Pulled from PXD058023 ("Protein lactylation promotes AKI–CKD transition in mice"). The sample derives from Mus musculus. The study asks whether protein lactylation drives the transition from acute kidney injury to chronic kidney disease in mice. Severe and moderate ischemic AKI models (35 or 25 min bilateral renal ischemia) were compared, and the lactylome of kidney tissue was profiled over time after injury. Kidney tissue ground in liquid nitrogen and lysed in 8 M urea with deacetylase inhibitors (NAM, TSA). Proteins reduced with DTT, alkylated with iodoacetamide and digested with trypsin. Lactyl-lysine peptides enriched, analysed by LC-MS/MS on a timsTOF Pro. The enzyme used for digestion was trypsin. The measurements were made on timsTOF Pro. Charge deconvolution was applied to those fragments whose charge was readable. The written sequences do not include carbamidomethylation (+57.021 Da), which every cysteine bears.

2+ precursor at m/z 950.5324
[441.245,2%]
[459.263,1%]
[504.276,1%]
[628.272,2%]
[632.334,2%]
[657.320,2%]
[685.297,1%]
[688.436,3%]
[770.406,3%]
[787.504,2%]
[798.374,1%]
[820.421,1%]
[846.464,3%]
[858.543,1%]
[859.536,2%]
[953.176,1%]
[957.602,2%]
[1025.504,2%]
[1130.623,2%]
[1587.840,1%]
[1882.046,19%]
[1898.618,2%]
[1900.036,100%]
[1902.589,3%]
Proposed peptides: {"QPQYQGLQVAVSK(+86.04)VLR": "long shot, 35%", "anything else": "likely, 65%"}
Observed mass: 1899.050 Da
Identified fragments: b5-NH3 = 628.272, b6-NH3 = 685.297, y5 = 688.436, y6 = 787.504, b7-NH3 = 798.374, y7 = 858.543, y8 = 957.602, b9-NH3 = 1025.504